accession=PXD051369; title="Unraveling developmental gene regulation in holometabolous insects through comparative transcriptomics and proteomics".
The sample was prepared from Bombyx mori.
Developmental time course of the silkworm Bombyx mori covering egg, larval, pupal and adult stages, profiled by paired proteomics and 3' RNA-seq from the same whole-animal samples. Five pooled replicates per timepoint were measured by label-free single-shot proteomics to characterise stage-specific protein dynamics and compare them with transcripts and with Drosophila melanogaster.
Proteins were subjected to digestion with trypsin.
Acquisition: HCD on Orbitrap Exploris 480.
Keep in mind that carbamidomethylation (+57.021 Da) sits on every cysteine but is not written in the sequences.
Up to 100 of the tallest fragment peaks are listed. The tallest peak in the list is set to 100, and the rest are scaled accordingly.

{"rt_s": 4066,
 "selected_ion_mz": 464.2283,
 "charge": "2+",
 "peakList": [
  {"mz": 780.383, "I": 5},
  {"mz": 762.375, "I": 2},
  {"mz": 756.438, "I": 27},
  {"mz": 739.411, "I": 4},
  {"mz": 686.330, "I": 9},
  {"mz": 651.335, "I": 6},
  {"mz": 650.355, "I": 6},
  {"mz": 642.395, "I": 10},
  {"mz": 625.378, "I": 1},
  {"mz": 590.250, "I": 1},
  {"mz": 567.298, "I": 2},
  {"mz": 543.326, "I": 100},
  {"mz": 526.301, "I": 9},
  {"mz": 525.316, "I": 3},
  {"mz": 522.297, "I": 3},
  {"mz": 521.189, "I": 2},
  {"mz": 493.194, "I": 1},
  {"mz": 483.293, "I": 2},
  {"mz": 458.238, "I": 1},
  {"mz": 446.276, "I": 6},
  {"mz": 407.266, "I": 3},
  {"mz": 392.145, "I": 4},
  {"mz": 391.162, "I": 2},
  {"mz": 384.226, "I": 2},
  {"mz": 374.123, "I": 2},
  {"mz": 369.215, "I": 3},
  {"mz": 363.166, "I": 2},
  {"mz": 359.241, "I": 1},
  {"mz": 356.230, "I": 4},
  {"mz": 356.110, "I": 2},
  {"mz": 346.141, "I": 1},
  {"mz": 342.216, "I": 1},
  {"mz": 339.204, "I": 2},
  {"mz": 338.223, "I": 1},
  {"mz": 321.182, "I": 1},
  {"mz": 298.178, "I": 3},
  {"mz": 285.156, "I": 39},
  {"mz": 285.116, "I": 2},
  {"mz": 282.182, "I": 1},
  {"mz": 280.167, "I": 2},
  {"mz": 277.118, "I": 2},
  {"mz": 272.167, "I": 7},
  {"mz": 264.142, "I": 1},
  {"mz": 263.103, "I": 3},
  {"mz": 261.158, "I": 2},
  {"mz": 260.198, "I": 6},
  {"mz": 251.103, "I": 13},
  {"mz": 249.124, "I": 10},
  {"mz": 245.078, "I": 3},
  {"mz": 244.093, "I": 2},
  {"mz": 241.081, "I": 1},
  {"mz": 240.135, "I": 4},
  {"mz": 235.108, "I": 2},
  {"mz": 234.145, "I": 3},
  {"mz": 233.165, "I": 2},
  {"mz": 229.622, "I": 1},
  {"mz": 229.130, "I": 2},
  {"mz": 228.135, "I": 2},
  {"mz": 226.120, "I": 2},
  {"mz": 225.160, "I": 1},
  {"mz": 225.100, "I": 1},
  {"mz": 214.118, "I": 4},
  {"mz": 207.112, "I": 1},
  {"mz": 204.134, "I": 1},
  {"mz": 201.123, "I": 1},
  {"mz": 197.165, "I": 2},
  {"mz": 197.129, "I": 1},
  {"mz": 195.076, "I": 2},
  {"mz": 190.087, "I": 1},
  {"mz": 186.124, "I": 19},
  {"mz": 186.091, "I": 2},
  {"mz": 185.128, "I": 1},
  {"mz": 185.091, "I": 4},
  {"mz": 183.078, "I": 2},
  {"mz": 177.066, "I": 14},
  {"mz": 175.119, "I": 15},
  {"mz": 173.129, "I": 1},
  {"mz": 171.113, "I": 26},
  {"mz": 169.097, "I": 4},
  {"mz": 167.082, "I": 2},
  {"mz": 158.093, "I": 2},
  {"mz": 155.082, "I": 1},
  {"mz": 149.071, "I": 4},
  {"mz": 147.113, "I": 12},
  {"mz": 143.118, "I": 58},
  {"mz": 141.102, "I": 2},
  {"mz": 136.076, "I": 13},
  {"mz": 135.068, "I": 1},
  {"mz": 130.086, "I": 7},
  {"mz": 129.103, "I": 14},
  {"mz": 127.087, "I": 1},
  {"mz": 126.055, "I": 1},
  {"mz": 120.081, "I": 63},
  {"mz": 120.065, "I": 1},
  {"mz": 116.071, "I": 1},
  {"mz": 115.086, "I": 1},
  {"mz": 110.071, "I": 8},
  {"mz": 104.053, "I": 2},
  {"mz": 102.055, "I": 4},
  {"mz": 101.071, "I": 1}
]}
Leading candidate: FEEDFIK (almost certain, 99%)
Formula: C44H62N8O14 | Backbone bonds with an ion: 6 of 6 | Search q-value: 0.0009 | Stretches of unproven order: none
Marked peaks:
102.055: imm E
120.081: imm F
129.103: y1-H2O
130.086: y1-NH3
147.113: y1
249.124: a2
260.198: y2
277.118: b2
407.266: y3
493.194: a4
521.189: b4
522.297: y4
651.335: y5
762.375: y6-H2O
780.383: y6